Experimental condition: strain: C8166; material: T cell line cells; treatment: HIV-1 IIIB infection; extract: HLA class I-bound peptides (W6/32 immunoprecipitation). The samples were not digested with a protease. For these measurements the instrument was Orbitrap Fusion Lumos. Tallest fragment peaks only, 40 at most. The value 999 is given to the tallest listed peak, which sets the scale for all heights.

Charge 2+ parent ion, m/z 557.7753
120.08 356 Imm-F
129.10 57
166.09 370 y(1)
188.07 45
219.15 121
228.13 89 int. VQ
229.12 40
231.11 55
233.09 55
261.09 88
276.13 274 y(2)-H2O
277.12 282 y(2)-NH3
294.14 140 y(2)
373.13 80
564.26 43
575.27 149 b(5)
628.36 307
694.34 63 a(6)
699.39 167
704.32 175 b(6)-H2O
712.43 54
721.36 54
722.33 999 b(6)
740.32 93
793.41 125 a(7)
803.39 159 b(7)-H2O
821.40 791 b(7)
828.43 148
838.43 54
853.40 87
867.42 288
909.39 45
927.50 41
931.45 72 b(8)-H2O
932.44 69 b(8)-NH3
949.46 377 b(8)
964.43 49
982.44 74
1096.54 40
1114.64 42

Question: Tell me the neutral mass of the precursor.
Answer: From (m/z − 1.00728) × 2 we get 1113.536 Da.

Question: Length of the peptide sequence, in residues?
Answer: 9 amino acid residues.

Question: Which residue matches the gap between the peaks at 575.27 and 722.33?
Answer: gap=147.06; residue=phenylalanine (F); residue mass=147.07

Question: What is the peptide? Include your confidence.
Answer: KESETFVQF
Match probability: 0.99

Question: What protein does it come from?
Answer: Zinc finger protein 292 (ZNF292, O60281), residues 2646 to 2654.

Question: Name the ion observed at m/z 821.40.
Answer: m/z 821.40 represents b(7), namely the first 7 residues (KESETFV), charge 1+.